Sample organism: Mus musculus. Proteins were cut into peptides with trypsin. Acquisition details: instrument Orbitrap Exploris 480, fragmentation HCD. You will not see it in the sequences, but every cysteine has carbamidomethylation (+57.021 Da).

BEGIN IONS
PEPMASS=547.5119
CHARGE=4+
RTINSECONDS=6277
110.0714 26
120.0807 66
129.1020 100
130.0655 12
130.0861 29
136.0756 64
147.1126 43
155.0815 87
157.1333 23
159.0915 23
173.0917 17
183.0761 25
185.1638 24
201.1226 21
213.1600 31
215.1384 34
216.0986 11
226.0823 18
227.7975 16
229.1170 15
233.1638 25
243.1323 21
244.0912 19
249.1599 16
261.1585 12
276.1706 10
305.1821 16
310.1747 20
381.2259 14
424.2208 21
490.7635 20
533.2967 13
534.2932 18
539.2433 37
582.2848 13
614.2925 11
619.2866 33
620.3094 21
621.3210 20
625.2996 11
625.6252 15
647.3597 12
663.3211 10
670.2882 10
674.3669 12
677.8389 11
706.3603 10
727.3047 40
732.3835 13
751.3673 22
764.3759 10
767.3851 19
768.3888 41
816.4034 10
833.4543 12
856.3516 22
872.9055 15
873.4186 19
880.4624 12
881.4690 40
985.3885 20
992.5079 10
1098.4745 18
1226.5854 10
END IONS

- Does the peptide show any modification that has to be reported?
  None to report.

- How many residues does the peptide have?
  The peptide is 18 residues long.

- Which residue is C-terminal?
  Lysine, symbol K.

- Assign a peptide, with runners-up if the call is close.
  EALENEFKKLEEGMDNYK
Posterior probability: 99%

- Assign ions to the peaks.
  129.1020 y1-18, 120.0807 immonium F, 136.0756 immonium Y, 147.1126 y1, 727.3047 y6, 539.2433 y4, 130.0861 y1-17, 183.0761 b2-18, 751.3673 y12^2, 856.3516 y7, 424.2208 y3, 985.3885 y8, 310.1747 y2, 873.4186 b15-18^2, 1098.4745 y9, 173.0917 a2, 872.9055 y14^2, 582.2848 y14^3, 625.2996 y15^3, 677.8389 y11^2, 1226.5854 y10, 670.2882 y5

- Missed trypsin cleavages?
  Missed after K8 and K9; count 2.

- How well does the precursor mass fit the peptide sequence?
  By calculation the m/z is 547.5123, which means an error of -0.8 ppm.